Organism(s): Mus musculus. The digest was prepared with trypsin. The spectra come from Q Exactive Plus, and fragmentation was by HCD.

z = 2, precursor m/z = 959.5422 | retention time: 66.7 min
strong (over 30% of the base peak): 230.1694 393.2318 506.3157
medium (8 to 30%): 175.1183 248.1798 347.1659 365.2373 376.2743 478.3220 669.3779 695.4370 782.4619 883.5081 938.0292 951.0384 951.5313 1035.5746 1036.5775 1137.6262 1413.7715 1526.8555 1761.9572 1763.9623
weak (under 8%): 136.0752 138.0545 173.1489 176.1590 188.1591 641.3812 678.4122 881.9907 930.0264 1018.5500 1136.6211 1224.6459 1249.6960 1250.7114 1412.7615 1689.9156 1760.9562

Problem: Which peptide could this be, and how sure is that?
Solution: [TMT6plex]-YLYLTPQDYK[TMT6plex]R
Confidence in the match: 0.99
Other candidates: -

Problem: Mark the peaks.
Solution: 136.0752 [Y immonium] | 175.1183 [y1] | 230.1694 [whole tag] | 365.2373 [a1] | 393.2318 [b1] | 478.3220 [a2] | 506.3157 [b2] | 641.3812 [a3] | 669.3779 [b3] | 678.4122 [y3-17] | 695.4370 [y3] | 782.4619 [b4] | 883.5081 [b5] | 1018.5500 [y6-17] | 1035.5746 [y6] | 1036.5775 [y6 13C] | 1136.6211 [y7] | 1137.6262 [y7 13C] | 1249.6960 [y8] | 1412.7615 [y9]

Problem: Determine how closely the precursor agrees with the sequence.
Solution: Theory gives m/z 959.5456; the error is then -3.5 ppm.

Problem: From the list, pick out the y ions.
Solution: y1, y3, y6, y7, y8 and y9.

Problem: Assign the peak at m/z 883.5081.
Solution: The ion b5 gives the peak at m/z 883.5081; it corresponds to the first 5 residues (YLYLT), charge 1+.

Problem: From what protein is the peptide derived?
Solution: Acetyl-CoA carboxylase 1 (Acaca, Q5SWU9), residues 1749 to 1759.